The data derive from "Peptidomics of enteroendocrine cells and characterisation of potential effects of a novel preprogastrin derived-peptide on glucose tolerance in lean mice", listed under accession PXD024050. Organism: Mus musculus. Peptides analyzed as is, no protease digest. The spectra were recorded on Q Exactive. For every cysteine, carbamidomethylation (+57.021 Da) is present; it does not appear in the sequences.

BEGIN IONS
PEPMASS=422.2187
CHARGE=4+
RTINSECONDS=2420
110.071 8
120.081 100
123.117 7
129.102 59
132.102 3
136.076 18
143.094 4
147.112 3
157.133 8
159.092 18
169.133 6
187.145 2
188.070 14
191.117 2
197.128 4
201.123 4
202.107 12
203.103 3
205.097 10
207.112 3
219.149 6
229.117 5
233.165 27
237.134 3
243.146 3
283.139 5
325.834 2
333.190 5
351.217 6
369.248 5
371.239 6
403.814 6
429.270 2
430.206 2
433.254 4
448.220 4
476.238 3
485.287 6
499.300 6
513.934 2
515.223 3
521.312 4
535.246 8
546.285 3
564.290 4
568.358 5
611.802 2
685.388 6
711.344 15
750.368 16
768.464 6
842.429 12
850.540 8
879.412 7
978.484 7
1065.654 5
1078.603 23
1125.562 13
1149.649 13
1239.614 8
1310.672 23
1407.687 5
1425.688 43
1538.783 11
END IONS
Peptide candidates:
- FIDGKFVESKSDKW - confident, 99%
Mods: none
Molecular formula: C79H116N18O23
Calculated monoisotopic mass: 1684.8461 Da
Precursor error: -0.2 ppm
Intensity explained: 48%
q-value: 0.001
Taxon: Mus musculus
Neutral mass: 1684.846 Da
Annotation: 120.081 imm(F); 159.092 imm(W); 201.123 internal-ID-CO; 205.097 y1+; 229.117 internal-ID; 233.165 a2+; 243.146 b2-H2O+; 333.190 y2+; 430.206 y3-H2O+; 448.220 y3+; 535.246 y4+; 750.368 y6+; 879.412 y7+; 978.484 y8+; 1125.562 y9+; 1310.672 y11+; 1407.687 y12-H2O+; 1425.688 y12+; 1538.783 y13+